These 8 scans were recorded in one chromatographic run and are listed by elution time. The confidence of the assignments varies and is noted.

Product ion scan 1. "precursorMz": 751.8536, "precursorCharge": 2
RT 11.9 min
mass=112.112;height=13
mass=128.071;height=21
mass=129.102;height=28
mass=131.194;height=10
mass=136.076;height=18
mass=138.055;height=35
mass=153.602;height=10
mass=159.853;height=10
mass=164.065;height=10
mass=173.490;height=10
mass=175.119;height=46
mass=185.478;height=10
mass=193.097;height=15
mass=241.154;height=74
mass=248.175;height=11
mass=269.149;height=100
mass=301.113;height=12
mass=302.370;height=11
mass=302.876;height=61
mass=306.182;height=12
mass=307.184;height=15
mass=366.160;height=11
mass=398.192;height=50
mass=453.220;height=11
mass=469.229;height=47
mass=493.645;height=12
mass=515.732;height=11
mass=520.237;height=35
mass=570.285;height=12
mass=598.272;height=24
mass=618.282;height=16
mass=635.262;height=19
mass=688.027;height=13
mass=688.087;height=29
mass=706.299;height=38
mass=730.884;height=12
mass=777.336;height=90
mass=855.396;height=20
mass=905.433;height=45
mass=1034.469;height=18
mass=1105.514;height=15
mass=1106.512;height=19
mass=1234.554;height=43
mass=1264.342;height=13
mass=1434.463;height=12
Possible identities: {"[Delta:H(2)C(2)]-LEEAEKAADESER": "very likely, 90%"}
Calculated mass: 1501.6896 Da
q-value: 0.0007
Fragment assignments:
  269.149 b2
  777.336 y7
  241.154 a2
  398.192 b3
  469.229 b4
  175.119 y1
  905.433 y8
  1234.554 y11
  706.299 y6
  520.237 y4
  598.272 b5
  635.262 y5
  1106.512 y10 isotope
  1034.469 y9
  1105.514 y10
  112.112 a1
  453.220 y8 2+

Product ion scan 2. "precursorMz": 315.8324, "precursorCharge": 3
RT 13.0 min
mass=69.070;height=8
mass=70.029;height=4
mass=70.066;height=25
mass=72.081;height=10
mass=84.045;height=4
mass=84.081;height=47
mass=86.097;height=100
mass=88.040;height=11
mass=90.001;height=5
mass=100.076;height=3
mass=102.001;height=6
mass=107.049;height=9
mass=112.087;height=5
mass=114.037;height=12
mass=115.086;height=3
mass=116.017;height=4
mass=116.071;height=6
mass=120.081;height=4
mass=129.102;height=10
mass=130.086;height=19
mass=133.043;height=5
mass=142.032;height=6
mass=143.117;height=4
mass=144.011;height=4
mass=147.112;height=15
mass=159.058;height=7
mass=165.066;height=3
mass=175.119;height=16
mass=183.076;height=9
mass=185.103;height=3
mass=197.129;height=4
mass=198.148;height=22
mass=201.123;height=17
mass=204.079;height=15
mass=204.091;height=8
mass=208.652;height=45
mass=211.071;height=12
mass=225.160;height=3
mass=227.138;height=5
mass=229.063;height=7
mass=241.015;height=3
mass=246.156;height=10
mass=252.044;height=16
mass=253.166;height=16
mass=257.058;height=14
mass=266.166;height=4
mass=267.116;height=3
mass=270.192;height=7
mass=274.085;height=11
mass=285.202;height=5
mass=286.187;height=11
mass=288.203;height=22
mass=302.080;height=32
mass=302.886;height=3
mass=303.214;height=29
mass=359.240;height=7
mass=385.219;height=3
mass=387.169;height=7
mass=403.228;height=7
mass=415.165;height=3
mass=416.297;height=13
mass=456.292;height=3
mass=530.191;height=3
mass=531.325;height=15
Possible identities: {"[Delta:H(2)C(2)]-C[Carbamidomethyl]DIDIRK": "very likely, 90%"}
Calculated mass: 944.4750 Da
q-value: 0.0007
Fragment assignments:
  86.097 Imm-L/I
  84.081 Imm-K-NH3
  208.652 y3 2+
  302.080 b2
  303.214 y2
  130.086 y1-NH3
  147.112 y1
  531.325 y4
  416.297 y3
  88.040 Imm-D
  286.187 y2-NH3
  274.085 a2
  129.102 y1-H2O
  387.169 a3
  159.058 a1
  270.192 IR internal
  112.087 Imm-R-NH3
  133.043 Imm-C(cam)
  285.202 y2-H2O
  266.166 y4 2+
  530.191 b4
  415.165 b3
  385.219 DIR internal

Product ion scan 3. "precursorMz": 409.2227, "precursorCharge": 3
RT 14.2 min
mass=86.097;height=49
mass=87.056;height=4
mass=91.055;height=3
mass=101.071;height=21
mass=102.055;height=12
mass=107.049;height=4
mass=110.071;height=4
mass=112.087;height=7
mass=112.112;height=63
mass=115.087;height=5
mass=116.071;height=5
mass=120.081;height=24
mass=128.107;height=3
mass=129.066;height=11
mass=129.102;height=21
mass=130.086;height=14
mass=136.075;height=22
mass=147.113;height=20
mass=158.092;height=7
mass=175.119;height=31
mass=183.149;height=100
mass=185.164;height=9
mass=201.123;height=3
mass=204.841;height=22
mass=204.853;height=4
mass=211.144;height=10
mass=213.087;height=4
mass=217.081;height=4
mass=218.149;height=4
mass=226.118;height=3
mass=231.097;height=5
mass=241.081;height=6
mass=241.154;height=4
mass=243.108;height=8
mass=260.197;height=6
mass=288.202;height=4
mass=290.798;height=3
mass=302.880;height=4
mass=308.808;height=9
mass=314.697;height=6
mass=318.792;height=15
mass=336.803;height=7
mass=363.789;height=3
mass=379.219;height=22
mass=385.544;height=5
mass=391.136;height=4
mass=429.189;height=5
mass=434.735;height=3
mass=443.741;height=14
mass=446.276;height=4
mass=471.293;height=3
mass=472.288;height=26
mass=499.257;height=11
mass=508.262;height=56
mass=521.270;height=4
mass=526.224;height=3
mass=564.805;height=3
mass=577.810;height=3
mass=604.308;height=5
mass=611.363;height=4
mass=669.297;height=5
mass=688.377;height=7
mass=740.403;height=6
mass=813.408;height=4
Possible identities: {"[Delta:H(2)C(2)]-ALEEERPSLR": "very likely, 85%"}
Calculated mass: 1224.6462 Da
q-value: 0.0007
Source protein: Ribonuclease inhibitor (Rnh1, Q91VI7)
Protein positions: 444-453
Fragment assignments:
  183.149 a2
  508.262 y8 2+
  86.097 Imm-L/I
  175.119 y1
  472.288 y4
  379.219 y6 2+
  443.741 y7 2+
  102.055 Imm-E
  499.257 y8-H2O 2+
  211.144 b2
  112.087 Imm-R-NH3
  158.092 y1-NH3
  740.403 y6-NH3
  314.697 y5 2+
  288.202 y2
  611.363 y5-NH3
  434.735 y7-H2O 2+
  201.123 SL internal
  564.805 y9 2+

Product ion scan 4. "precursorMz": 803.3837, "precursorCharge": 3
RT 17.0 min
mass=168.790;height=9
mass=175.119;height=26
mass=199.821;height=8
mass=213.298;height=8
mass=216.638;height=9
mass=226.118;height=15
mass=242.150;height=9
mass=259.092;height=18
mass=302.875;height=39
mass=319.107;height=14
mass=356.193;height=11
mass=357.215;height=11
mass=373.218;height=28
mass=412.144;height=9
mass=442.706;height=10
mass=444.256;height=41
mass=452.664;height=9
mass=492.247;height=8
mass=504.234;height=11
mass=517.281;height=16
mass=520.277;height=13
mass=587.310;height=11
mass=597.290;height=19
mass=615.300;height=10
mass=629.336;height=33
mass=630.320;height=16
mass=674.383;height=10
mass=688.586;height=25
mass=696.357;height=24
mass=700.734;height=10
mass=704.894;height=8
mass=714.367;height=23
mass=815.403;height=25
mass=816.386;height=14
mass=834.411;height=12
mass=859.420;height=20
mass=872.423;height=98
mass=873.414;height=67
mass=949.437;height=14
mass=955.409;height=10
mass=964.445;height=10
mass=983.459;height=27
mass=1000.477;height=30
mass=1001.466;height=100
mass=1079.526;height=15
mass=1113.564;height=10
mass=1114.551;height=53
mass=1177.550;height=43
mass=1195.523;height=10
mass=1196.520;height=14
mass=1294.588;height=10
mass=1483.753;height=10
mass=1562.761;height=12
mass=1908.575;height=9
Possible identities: {"EEVKEVYM[Oxidation]GNVIQ[Deamidated]GGEGQAPTR": "long shot, 30%", "EEVKEVYM[Oxidation]GNVIQGGEGQ[Deamidated]APTR": "long shot, 5%"}
The doubt is over which residue is modified.
Fragment assignments (best match):
  1001.466 y10
  872.423 y9
  1114.551 y11
  444.256 y4
  629.336 y6
  373.218 y3
  983.459 y10-H2O
  175.119 y1
  815.403 y8
  696.357 b6-H2O
  714.367 b6
  859.420 b7-H2O
  597.290 b5-H2O
  259.092 b2
  319.107 M[Oxidation]GN internal
  1196.520 b10 isotope
  520.277 KEVY internal
  357.215 EVK internal
  356.193 y3-NH3
  615.300 b5
  1294.588 b11
  1195.523 b10

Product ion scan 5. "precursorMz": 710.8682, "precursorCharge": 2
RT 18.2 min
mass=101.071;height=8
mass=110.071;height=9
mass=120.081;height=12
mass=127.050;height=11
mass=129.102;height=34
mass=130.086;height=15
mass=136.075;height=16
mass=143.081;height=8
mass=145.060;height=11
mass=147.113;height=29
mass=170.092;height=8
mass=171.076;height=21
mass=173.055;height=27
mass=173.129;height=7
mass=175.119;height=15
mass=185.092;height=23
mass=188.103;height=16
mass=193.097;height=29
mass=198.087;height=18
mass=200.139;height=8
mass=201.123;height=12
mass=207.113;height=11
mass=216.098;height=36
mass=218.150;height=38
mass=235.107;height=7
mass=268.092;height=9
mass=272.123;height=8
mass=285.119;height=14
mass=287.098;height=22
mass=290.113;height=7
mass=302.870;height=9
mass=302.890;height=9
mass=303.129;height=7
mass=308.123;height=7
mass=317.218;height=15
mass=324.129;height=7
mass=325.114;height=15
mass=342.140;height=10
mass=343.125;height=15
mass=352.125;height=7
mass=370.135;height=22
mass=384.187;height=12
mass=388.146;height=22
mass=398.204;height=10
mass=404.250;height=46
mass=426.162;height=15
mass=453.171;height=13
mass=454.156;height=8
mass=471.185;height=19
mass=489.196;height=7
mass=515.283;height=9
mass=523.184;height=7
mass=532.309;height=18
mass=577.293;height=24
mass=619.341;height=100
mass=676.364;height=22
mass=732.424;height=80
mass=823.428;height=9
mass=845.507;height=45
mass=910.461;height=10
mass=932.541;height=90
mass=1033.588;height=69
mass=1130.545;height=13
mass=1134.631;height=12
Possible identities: {"GN[Deamidated]NTTSLLSQSVAK": "near certain, 98%"}
Calculated mass: 1419.7205 Da
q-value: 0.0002
Source protein: Cytochrome b-c1 complex subunit 2, mitochondrial (Uqcrc2, Q9DB77)
Protein positions: 302-315
Fragment assignments:
  619.341 y6
  932.541 y9
  732.424 y7
  1033.588 y10
  404.250 y4
  845.507 y8
  218.150 y2
  216.098 NT internal
  129.102 y1-H2O
  147.113 y1
  173.055 b2
  370.135 b4-H2O
  287.098 b3
  388.146 b4
  471.185 b5-H2O
  198.087 NT-H2O internal
  532.309 y5
  188.103 NT-CO internal
  130.086 y1-NH3
  317.218 y3
  285.119 SQS-H2O internal
  1134.631 y11
  201.123 y2-NH3
  145.060 a2
  515.283 y5-NH3
  200.139 y2-H2O
  101.071 Imm-Q
  303.129 SQS internal
  489.196 b5

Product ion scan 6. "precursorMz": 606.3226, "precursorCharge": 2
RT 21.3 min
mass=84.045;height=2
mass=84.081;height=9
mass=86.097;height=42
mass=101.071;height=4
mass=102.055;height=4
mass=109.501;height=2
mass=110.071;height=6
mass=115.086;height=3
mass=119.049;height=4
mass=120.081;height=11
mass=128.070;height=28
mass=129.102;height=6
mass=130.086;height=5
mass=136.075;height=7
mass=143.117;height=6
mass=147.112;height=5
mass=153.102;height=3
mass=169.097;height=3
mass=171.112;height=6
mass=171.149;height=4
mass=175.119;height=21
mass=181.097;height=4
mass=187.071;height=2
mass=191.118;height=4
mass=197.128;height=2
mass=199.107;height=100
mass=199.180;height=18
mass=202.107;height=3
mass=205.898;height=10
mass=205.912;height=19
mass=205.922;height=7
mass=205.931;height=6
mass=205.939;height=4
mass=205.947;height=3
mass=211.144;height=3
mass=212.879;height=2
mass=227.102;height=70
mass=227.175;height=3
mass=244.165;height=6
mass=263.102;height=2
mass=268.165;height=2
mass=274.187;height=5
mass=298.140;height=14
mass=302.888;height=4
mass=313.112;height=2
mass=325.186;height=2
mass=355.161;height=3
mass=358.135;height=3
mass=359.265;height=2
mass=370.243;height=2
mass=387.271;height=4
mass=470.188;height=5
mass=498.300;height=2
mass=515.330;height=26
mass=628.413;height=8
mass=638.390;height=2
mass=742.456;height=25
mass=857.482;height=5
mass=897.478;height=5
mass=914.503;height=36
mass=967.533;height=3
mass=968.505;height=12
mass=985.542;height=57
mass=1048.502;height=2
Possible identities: {"[Delta:H(2)C(2)]-AEAGDNLGALVR": "very likely, 85%"}
Calculated mass: 1210.6306 Da
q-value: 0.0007
Source protein: Elongation factor Tu, mitochondrial (Tufm, Q8BFR5)
Protein positions: 316-327
Fragment assignments:
  199.107 a2
  227.102 b2
  985.542 y10
  86.097 Imm-L/I
  914.503 y9
  515.330 y5
  742.456 y7
  175.119 y1
  298.140 b3
  628.413 y6
  171.112 LG internal
  143.117 LG-CO internal
  857.482 y8
  897.478 y9-NH3
  274.187 y2
  470.188 b5
  102.055 Imm-E
  387.271 y3
  355.161 b4
  358.135 AGDN internal
  967.533 y10-H2O
  84.045 Imm-E-H2O
  370.243 y3-NH3
  498.300 y5-NH3

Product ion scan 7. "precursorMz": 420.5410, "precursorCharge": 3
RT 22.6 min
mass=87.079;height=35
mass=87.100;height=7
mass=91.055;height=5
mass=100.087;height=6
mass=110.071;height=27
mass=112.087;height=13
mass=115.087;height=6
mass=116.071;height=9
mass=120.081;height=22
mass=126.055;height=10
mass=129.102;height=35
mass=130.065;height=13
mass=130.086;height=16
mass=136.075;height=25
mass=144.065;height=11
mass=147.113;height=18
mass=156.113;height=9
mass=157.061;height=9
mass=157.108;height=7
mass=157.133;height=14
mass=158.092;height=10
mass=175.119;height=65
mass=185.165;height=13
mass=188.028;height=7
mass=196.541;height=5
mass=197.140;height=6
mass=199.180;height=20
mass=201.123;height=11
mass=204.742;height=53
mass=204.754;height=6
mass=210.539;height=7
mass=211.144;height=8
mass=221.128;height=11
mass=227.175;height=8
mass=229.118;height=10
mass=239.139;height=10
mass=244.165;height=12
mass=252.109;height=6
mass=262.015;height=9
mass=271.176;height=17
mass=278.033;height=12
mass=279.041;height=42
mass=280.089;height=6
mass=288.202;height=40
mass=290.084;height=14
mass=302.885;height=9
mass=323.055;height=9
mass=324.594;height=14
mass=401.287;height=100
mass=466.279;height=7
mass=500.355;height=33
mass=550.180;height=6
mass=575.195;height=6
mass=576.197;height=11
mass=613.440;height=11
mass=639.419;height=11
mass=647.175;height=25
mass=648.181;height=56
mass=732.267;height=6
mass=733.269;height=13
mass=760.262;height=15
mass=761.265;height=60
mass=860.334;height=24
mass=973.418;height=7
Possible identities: {"HNNLDLVIIR plus an iron(III) ion in place of three protons (+52.911 Da), site not determined": "very likely, 90%"}
Source protein: Isocitrate dehydrogenase [NAD] subunit, mitochondrial (Idh3b, Q91VA7)
Protein positions: 154-163
Fragment assignments:
  401.287 y3
  175.119 y1
  288.202 y2
  500.355 y4
  110.071 Imm-H
  647.175 b5
  271.176 y2-NH3
  760.262 b6
  112.087 Imm-R-NH3
  613.440 y5
  158.092 y1-NH3
  157.108 y1-H2O
  732.267 a6
  252.109 b2

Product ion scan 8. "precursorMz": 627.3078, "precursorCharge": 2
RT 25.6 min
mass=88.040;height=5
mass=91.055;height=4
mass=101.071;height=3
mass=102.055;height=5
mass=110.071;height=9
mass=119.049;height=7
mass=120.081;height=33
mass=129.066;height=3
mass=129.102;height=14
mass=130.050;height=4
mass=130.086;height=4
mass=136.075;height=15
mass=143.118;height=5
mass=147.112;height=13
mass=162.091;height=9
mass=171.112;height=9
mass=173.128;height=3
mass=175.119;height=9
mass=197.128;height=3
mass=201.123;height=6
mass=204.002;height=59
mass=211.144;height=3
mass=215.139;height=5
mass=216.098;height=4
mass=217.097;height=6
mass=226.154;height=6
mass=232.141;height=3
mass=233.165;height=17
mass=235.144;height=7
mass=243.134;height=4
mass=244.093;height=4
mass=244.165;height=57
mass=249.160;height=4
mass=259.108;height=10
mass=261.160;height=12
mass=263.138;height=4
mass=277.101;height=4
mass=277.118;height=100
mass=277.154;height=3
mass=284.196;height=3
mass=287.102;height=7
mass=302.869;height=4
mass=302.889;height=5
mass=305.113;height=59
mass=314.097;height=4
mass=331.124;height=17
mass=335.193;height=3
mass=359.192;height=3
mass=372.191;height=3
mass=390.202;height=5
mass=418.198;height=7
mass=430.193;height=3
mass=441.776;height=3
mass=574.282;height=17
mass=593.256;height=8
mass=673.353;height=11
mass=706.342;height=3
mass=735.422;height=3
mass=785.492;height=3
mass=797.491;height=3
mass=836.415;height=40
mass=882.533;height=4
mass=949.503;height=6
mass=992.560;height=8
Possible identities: {"[Acetyl]-DFIYVSQDPK": "likely, 80%"}
Fragment assignments:
  277.118 a2
  305.113 b2
  244.165 y2
  836.415 y7
  120.081 Imm-F
  233.165 FI-CO internal
  331.124 SQD internal
  574.282 y5
  136.075 Imm-Y
  129.102 y1-H2O
  147.112 y1
  261.160 FI internal
  673.353 y6
  418.198 b3
  287.102 b2-H2O
  235.144 YV-CO internal
  226.154 y2-H2O
  949.503 y8
  390.202 a3
  88.040 Imm-D
  263.138 YV internal
  249.160 IY-CO internal
  130.086 y1-NH3
  216.098 SQ internal
  244.093 QD internal
  130.050 a1
  430.193 VSQD internal
  277.154 IY internal
  359.192 y3
  101.071 Imm-Q

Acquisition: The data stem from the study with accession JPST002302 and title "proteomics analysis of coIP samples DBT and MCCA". The sample was sourced from Mus musculus. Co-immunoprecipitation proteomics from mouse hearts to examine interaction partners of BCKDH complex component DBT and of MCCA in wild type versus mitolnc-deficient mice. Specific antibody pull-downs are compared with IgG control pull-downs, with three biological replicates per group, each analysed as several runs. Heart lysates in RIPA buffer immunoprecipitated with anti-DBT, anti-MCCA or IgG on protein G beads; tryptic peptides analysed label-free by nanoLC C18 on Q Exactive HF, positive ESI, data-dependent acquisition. Sample details: genotype: wild type; treatment: IgG control pull-down. The protease here was trypsin. Spectra were acquired by HCD fragmentation.